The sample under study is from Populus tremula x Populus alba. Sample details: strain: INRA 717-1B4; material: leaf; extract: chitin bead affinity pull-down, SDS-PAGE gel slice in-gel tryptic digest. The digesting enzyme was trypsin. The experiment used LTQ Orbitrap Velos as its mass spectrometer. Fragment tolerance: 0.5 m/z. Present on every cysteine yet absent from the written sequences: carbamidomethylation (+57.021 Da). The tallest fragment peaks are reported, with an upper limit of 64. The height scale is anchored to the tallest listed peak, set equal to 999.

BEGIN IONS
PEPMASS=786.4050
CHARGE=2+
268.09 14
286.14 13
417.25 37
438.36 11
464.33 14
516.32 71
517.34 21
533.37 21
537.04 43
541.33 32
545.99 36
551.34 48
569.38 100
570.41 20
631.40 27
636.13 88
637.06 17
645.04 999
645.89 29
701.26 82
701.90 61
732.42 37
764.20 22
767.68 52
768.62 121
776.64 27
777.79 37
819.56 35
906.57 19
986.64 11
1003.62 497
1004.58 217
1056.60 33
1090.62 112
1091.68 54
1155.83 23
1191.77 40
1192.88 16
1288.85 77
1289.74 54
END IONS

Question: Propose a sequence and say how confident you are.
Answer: LGLPTSPSSTDVQNR
Certainty: 99%
Close rivals: none found

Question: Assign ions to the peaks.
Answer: 417.25 [y3], 464.33 [b5-H2O], 516.32 [y4], 517.34 [y4 isotope], 541.33 [a6], 545.99 [y10²⁺], 551.34 [b6-H2O], 569.38 [b6], 570.41 [b6 isotope], 631.40 [y5], 636.13 [y12-H2O²⁺], 645.04 [y12²⁺], 701.26 [y13²⁺], 732.42 [y6], 819.56 [y7], 1003.62 [y9], 1004.58 [y9 isotope], 1056.60 [b11], 1090.62 [y10], 1091.68 [y10 isotope], 1155.83 [b12], 1191.77 [y11], 1192.88 [y11 isotope], 1288.85 [y12], 1289.74 [y12 isotope]

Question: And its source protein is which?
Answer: Rhodanese domain-containing protein (POPTR_013G128300, A0A2K1Y503, Populus trichocarpa), residues 618 to 632; the same sequence is also encoded elsewhere (other genes: 3).